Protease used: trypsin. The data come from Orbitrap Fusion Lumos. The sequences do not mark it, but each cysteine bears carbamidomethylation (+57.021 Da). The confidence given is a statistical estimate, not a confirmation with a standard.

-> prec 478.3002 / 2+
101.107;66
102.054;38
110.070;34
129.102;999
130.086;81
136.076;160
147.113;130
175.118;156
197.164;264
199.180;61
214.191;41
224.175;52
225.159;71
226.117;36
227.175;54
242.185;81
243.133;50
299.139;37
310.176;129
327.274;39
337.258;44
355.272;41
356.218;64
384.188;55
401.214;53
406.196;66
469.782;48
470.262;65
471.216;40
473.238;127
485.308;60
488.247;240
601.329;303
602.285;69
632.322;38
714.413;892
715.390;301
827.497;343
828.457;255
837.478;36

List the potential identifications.
KILLSPER
Est. probability: 99%

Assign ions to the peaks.
101.107 = a1 | 102.054 = Imm-E | 175.118 = y1 | 199.180 = internal IL-CO | 214.191 = a2 | 224.175 = b2-H2O | 225.159 = b2-NH3 | 227.175 = internal IL | 242.185 = b2 | 327.274 = a3 | 337.258 = b3-H2O | 355.272 = b3 | 384.188 = y3-NH3 | 401.214 = y3 | 469.782 = precursor-NH3^2 | 471.216 = y4-NH3 | 488.247 = y4 | 601.329 = y5 | 714.413 = y6 | 827.497 = y7

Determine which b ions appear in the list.
b2 and b3.

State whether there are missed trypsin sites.
It contains 1, located after K1.

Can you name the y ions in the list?
y1, y3, y4, y5, y6 and y7.

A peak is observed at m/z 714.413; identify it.
It is y6 at m/z 714.413: the last 6 residues (LLSPER), charge 1+.